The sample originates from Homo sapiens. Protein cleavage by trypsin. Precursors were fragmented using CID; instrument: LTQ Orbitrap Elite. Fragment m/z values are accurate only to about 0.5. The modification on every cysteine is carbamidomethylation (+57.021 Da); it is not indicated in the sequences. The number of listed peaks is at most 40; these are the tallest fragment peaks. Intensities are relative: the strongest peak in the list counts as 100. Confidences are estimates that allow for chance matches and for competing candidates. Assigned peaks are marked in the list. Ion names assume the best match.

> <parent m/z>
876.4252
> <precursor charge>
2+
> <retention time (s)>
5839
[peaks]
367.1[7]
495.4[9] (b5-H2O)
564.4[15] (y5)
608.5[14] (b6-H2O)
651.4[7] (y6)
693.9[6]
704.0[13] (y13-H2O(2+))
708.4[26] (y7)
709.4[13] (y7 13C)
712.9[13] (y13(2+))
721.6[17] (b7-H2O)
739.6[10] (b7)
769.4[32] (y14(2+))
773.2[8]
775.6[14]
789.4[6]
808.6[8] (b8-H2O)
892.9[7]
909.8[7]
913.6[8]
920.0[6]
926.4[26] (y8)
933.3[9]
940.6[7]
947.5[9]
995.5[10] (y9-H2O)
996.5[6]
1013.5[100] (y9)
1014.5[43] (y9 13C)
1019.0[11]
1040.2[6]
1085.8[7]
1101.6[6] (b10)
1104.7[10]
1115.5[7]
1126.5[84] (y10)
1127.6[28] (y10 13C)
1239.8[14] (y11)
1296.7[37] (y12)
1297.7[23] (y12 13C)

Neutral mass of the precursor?
Applying (m/z − 1.00728) × 2 yields 1750.836 Da.

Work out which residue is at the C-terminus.
Arginine, written R.

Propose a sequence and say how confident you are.
LTLQGIISW[Dioxidation]GSGCGDR
Match confidence: very likely, 90%

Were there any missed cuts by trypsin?
No site was missed.

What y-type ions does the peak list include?
y5, y6, y7, y8, y9, y10, y11, y12, y13 and y14.

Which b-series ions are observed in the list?
b7 and b10.